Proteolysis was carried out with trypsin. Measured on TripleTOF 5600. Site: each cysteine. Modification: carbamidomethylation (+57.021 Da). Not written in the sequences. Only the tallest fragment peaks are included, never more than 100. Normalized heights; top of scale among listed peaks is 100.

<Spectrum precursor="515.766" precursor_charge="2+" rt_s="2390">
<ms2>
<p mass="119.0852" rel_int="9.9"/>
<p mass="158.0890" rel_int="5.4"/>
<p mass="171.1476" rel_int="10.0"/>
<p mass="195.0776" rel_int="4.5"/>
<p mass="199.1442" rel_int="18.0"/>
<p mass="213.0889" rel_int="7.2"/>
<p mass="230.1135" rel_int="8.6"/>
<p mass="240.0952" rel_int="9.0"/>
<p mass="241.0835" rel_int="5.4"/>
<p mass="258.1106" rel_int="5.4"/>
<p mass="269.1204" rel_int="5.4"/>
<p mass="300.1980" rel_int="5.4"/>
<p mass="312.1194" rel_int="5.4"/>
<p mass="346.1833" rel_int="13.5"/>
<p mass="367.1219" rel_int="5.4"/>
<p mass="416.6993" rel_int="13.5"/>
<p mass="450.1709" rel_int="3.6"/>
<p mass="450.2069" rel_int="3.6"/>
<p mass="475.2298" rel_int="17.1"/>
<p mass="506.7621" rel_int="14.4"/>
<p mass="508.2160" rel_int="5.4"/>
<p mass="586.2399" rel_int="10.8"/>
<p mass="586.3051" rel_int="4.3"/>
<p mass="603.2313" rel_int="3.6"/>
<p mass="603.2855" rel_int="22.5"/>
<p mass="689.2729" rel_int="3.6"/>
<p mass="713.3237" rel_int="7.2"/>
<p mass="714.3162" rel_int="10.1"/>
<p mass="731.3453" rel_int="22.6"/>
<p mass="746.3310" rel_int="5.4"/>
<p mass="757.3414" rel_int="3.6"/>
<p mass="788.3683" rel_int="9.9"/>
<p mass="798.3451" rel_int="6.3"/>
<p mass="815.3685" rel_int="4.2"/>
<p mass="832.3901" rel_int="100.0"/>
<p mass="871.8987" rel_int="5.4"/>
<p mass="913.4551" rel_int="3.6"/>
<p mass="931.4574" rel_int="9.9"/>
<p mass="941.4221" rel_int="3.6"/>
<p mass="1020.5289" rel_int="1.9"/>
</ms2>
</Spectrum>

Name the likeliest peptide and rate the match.
#1 VVTQQEGNR, probability 99%

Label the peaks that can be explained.
y3 346.1833; y4 475.2298; y5 603.2855; y6 731.3453; y7 832.3901; y7++ 416.6993; y8 931.4574; b2 199.1442; y6-NH3 714.3162; y7-NH3 815.3685; y8-H2O 913.4551; a2 171.1476; prec-H2O++ 506.7621; int TQ 230.1135; int QE 258.1106

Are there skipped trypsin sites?
The peptide contains none.

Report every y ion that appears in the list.
y3, y4, y5, y6, y7 and y8.

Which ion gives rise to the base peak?
m/z 832.3901 is assigned as y7, that is, the last 7 residues (TQQEGNR), charge 1+.